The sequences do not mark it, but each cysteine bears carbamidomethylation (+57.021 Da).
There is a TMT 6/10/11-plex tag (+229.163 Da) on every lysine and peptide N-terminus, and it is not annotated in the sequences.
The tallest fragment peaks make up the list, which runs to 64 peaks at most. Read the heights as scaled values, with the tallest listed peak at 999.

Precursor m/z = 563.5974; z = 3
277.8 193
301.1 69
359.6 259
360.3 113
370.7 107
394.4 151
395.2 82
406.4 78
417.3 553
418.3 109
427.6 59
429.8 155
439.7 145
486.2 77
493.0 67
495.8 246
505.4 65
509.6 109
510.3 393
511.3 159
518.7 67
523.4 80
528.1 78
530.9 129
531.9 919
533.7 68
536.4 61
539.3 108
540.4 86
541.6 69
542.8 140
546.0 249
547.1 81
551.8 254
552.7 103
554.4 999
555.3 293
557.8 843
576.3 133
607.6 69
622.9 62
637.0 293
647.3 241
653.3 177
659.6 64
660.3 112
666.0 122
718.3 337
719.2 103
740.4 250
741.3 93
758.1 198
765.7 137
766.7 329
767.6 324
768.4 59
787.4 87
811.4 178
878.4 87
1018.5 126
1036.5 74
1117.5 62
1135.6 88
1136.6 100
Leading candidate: CGEAACASVHGANR
ID confidence: 99%
Modified residues: only the fixed ones
Share of listed intensity explained: 43%
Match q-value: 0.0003
Organism: Rattus norvegicus
Measured neutral mass: 1687.770 Da
Order not shown by the fragments: C1-E3, A12-N13
Annotated peaks:
mz,ion
554.4,y5
417.3,y4
718.3,b5
555.3,y5+i
637.0,b10^2
740.4,y7
647.3,b4
758.1,b13^2
277.8,y5^2
811.4,y8
653.3,y6
576.3,b3
1018.5,b8-H2O
360.3,y3
418.3,y4+i
370.7,y7^2
719.2,b5+i
741.3,y7+i
1135.6,b9
878.4,b6
406.4,y8^2
486.2,y9^2
1036.5,b8
518.7,b8^2
1117.5,b9-H2O

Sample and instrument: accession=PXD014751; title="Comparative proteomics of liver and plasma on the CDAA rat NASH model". Sampled organism(s): Rattus norvegicus. The sample: strain: Han Wistar (RjHan:WI); time: 12 weeks on diet; diet: CDAA and CSAA animals mixed in one TMT plex. Enzyme used for proteolysis: trypsin. The measurements used Orbitrap Fusion Lumos as the mass spectrometer and CID for fragmentation. Fragments were measured at unit resolution, so match them within 0.5 m/z.